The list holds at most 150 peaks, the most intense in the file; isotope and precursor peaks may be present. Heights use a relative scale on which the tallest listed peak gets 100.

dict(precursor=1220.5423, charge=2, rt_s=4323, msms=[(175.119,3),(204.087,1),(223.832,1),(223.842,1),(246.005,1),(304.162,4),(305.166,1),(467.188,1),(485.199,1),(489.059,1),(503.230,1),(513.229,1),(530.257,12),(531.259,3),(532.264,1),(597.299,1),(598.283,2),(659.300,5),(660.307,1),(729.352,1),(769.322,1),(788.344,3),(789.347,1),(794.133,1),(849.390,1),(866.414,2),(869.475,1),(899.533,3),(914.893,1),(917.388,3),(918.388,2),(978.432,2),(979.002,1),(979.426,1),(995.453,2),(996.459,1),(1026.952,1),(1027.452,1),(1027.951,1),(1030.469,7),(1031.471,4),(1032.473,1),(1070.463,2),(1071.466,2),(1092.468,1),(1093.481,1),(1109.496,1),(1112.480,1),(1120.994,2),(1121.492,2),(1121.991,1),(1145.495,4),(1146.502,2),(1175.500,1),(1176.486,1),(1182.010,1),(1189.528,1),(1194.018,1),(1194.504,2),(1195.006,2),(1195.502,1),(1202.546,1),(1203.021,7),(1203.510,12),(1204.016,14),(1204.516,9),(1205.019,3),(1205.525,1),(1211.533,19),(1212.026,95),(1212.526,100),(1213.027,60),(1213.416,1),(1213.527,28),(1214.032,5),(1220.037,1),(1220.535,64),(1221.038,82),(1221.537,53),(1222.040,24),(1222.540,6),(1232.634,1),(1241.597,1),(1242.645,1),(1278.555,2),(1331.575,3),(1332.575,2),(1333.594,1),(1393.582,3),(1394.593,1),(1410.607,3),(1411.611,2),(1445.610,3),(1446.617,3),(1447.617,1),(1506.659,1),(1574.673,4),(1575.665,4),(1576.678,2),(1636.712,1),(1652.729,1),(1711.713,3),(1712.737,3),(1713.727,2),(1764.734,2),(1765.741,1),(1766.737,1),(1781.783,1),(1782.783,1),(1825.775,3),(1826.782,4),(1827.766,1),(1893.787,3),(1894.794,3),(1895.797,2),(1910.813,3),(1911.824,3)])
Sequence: QATSNLNHENWDLEEEPEER
ID confidence: 0.99
Elemental formula: C101H150N30O41; Error: +5.2 ppm; Backbone bonds with an ion: 16 of 19; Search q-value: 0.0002; Taxon: Drosophila melanogaster; Precursor neutral mass: 2439.070 Da
Peak identities: y1 175.119; y2 304.162; y2 iso1 305.166; b5-NH3 485.199; y4-NH3 513.229; y4 530.257; y4 iso1 531.259; y4 iso2 532.264; b6-H2O 597.299; b6-NH3 598.283; y5 659.300; y5 iso1 660.307; b7 729.352; y6 788.344; y6 iso1 789.347; b8-NH3 849.390; b8 866.414; y7 917.388; y7 iso1 918.388; b9-NH3 978.432; b9 995.453; b9 iso1 996.459; y16^2 1026.952; y16^2 iso1 1027.452; y16^2 iso2 1027.951; y8 1030.469; y8 iso1 1031.471; y8 iso2 1032.473; y17^2 1070.463; b10-NH3 1092.468; b10-NH3 iso1 1093.481; b10 1109.496; y18-NH3^2 1112.480; y18^2 1120.994; y18^2 iso1 1121.492; y18^2 iso2 1121.991; y9 1145.495; y9 iso1 1146.502; prec-H2O^2 1211.533; prec-NH3^2 1212.026; prec-NH3^2 iso1 1212.526; prec-NH3^2 iso2 1213.027; prec-NH3^2 iso3 1213.527; prec^2 1220.535; prec^2 iso1 1221.038; prec^2 iso2 1221.537; prec^2 iso3 1222.040; b11-NH3 1278.555; y10 1331.575; y10 iso1 1332.575; b12-NH3 1393.582; b12-NH3 iso1 1394.593; b12 1410.607; b12 iso1 1411.611; y11 1445.610; y11 iso1 1446.617; y11 iso2 1447.617; b13-NH3 1506.659; y12 1574.673; y12 iso1 1575.665; y12 iso2 1576.678; b14 1652.729; y13 1711.713; b15-NH3 1764.734; b15-NH3 iso1 1765.741; b15-NH3 iso2 1766.737; b15 1781.783; b15 iso1 1782.783; y14 1825.775; y14 iso1 1826.782; b16-NH3 1893.787; b16-NH3 iso1 1894.794; b16-NH3 iso2 1895.797; b16 1910.813; b16 iso1 1911.824

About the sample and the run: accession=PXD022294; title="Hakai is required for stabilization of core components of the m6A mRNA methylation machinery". Origin (species): Drosophila melanogaster. Sample details: strain: S2R+; material: cells; silac mix: Hakai knockdown (heavy) vs lacZ control knockdown (light), forward. Digestion: trypsin. Mass spectrometer: Q Exactive Plus. Fragmentation method: HCD.